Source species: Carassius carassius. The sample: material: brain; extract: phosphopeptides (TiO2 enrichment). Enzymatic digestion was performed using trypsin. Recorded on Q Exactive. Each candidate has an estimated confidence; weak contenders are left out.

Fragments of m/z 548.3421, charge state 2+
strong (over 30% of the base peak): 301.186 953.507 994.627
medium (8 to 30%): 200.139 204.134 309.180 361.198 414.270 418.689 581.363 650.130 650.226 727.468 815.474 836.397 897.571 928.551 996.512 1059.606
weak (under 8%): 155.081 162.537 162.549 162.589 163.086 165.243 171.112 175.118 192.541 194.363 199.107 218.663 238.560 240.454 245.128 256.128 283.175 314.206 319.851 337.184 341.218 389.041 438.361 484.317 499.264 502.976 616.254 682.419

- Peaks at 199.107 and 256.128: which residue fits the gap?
  Subtraction gives 57.021, which matches the residue mass of glycine (G) (57.021).

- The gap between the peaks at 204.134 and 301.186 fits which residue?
  gap=97.052; residue=proline (P); residue mass=97.053

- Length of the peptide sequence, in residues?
  A total of 11 residues.

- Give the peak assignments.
  301.186 (y3); 994.627 (y10); 414.270 (y4); 204.134 (y2); 897.571 (y9); 727.468 (y7); 581.363 (internal PGISLI); 256.128 (b3); 199.107 (b2); 155.081 (internal PG); 171.112 (a2); 314.206 (internal ISL); 283.175 (y3-H2O)

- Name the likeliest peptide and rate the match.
  TPGISLIIPGK (0.99)

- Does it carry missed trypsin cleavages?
  None present.

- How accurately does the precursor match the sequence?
  Error in ppm: -0.3 (calculated m/z 548.3422).